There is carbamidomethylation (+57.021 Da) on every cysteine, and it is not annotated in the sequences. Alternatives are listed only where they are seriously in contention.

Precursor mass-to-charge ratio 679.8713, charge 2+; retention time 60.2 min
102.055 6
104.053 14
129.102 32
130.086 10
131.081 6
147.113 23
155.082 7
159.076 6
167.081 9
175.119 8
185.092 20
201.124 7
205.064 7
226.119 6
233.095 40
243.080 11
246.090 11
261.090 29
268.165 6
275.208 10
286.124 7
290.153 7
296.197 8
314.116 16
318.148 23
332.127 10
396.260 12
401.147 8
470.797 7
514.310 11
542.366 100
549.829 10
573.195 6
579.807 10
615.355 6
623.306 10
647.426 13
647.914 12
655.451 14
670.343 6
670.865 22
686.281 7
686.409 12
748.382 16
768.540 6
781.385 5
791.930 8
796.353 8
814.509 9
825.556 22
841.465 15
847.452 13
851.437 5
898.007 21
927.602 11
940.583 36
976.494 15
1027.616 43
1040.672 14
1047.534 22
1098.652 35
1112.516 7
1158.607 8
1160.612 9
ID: EMASN[Deamidated]GLIPGIKK
Conf.: 99%
Also possible: none in contention
Modifications: deamidation on N5; Calculated mass: 1357.7275 Da; Precursor error: +0.4 ppm; Matched intensity: 61%; Bonds covered: 10 of 12; Protein: Small ribosomal subunit protein uS14 (rpsN, A0A6N2REK5); Organism: Bacteroides intestinalis; Observed mass: 1357.728 Da; Residues whose order the peaks leave open: P9-I11
Labelled peaks: 147.113 y1 | 275.208 y2 | 542.366 y5 | 655.451 y6 | 768.540 y7 | 825.556 y8 | 940.583 y9 | 470.797 y9^2+ | 1027.616 y10 | 514.310 y10^2+ | 1098.652 y11 | 549.829 y11^2+ | 615.355 y12^2+ | 261.090 b2 | 332.127 b3 | 129.102 y1-H2O | 130.086 y1-NH3 | 243.080 b2-H2O | 314.116 b3-H2O | 401.147 b4-H2O | 573.195 b6-H2O | 686.281 b7-H2O | 102.055 a1 | 233.095 a2 | 670.865 prec-H2O^2+ | 131.081 internal AS-CO | 155.082 internal PG | 159.076 internal AS | 268.165 internal IPG | 396.260 internal PGIK | 104.053 immonium M

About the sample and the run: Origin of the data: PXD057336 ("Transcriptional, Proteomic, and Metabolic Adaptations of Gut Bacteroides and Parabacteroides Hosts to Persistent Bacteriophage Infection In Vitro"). Proteolytic enzyme: trypsin. The mass spectrometer used was Orbitrap Exploris 480, with HCD as the fragmentation method.